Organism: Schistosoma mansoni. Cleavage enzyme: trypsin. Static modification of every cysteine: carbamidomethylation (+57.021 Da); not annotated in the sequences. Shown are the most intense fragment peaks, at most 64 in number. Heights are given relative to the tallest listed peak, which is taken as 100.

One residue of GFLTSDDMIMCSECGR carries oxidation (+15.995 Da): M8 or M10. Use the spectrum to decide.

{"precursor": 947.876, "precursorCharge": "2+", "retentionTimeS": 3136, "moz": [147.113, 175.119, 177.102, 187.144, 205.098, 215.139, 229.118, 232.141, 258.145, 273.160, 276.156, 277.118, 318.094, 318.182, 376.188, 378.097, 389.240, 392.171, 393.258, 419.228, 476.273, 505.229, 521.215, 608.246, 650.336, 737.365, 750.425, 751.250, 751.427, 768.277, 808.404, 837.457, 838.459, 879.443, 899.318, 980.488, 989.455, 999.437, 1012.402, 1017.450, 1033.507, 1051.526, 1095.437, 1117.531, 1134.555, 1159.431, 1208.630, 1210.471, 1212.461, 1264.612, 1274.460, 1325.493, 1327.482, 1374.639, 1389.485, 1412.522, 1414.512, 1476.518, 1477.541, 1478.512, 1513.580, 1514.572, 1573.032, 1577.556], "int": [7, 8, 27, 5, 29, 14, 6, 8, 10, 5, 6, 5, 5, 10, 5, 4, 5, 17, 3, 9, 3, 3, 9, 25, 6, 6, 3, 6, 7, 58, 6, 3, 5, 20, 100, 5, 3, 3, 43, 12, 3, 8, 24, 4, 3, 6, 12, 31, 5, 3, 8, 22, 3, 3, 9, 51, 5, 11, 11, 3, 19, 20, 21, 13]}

GFLTSDDM[+15.9949]IMCSECGR, modified at M8. On the basis of y7 at 899.318 and y8 at 1012.402, the site that fits is M8, not M10.

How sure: 99%
Annotated peaks: 175.119: y1, 177.102: a2, 187.144: internal-LT-CO, 205.098: b2, 215.139: internal-LT, 232.141: y2, 318.094: internal-SDD, 318.182: b3, 378.097: internal-DDM[+15.9949], 392.171: y3, 419.228: b4, 521.215: y4, 608.246: y5, 751.250: y6-NH3, 768.277: y6, 899.318: y7, 1012.402: y8, 1095.437: y9-CH4SO, 1159.431: y9, 1210.471: y10-CH4SO, 1274.460: y10, 1325.493: y11-CH4SO, 1389.485: y11, 1412.522: y12-CH4SO, 1476.518: y12, 1513.580: y13-CH4SO, 1514.572: y13-CH4SO isotope, 1577.556: y13